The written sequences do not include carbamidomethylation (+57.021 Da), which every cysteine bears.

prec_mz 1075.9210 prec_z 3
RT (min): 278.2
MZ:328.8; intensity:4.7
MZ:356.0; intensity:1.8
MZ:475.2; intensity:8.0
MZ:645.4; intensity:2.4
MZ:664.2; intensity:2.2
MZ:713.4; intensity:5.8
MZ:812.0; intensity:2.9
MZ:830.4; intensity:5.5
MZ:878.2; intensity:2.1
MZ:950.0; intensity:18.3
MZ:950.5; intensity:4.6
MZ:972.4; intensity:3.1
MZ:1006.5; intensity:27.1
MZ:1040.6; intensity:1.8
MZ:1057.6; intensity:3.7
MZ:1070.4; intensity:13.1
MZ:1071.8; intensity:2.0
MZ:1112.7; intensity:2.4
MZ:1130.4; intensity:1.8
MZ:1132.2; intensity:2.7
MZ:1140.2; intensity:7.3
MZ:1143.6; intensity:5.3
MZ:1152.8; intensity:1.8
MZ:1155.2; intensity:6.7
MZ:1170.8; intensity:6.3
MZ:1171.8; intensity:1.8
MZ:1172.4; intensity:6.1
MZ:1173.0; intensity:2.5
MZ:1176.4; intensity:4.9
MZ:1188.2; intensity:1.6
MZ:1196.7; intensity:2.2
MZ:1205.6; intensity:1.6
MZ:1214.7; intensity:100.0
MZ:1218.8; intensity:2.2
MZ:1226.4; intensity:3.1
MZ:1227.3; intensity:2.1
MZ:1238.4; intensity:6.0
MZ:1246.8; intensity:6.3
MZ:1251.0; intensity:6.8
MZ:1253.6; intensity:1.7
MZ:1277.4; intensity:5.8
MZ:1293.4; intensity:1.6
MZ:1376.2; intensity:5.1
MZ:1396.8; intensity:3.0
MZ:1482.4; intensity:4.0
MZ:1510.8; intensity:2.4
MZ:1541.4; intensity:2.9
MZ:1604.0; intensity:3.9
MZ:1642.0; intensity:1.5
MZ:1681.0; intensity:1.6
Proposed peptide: APIFQVADVGIVADILEFLPELTEAVEQAK (60%)
Peak assignments:
475.2 → y(4)
645.4 → y(6)
1214.7 → y(11)
1604.0 → y(14)
1396.8 → b(14)
812.0 → b(16)(2+)
950.0 → b(18)(2+)
1006.5 → b(19)(2+)
1176.4 → b(22)(2+)
1376.2 → b(26)(2+)
1196.7 → y(11)-H2O
1070.4 → p-H2O(3+)

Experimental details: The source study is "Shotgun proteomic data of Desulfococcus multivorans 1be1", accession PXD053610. The biological source of the sample is Desulfococcus multivorans DSM 2059. Proteogenomic study of how Desulfobacteraceae sulfate-reducing bacteria achieve nutritional versatility. Desulfococcus multivorans 1be1 was grown on many single substrates (17 conditions), and whole-cell soluble proteomes from three biological replicates per substrate were profiled by shotgun LC-MS/MS to find substrate-specific and constitutive proteins. Sample conditions: strain: 1be1 (DSM 2059); material: cells; extract: whole-cell lysate, tryptic digest (soluble proteins, shotgun). The digestion used trypsin. The data come from Bruker Daltonics amaZon series. Fragment tolerance: 0.5 m/z.